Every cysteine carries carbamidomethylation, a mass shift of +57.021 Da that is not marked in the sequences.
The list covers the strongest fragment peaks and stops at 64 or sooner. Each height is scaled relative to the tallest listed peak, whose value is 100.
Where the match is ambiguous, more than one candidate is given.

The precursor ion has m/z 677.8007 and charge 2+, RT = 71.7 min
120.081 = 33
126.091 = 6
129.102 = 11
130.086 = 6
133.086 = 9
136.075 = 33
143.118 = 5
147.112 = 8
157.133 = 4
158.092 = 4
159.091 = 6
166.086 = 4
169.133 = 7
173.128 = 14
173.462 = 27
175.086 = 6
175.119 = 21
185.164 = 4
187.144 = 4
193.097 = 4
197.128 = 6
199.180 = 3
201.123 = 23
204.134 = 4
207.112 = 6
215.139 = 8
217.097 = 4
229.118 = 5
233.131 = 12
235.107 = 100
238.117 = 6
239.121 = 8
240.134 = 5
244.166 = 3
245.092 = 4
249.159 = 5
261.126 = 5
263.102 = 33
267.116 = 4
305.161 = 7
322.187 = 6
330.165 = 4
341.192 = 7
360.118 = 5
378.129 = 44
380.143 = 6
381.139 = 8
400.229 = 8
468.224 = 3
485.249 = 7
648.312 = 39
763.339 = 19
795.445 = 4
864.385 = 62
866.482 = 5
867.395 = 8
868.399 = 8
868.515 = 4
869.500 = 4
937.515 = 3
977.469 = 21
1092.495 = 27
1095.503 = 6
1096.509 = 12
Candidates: {"DFDITDYYFR": 0.99}
Theoretical neutral mass: 1353.5877 Da; Precursor error: -0.7 ppm; Explained intensity: 67%; Bonds covered: 8 of 9; Neutral mass: 1353.587 Da
Assignments: 175.119 (y1) | 322.187 (y2) | 485.249 (y3) | 648.312 (y4) | 763.339 (y5) | 864.385 (y6) | 977.469 (y7) | 1092.495 (y8) | 263.102 (b2) | 378.129 (b3) | 158.092 (y1-NH3) | 305.161 (y2-NH3) | 468.224 (y3-NH3) | 245.092 (b2-H2O) | 360.118 (b3-H2O) | 235.107 (a2) | 187.144 (internal-IT-CO) | 197.128 (internal-IT-H2O) | 201.123 (internal-DI-CO) | 215.139 (internal-IT) | 229.118 (internal-DI) | 330.165 (internal-DIT) | 380.143 (internal-TDY) | 120.081 (F immonium) | 136.075 (Y immonium)

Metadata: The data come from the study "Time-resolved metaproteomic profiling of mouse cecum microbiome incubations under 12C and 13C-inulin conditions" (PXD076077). Mouse cecal microbial communities were incubated anaerobically in diluted medium with inulin, either unlabeled or uniformly 13C-labeled, to trace substrate assimilation into proteins by proteomic stable isotope probing. Samples were taken over a 24-hour time course (0–24 h) with biological replicates and analysed by label-free metaproteomics. The proteins underwent trypsin digestion. These are HCD spectra acquired on Orbitrap Fusion.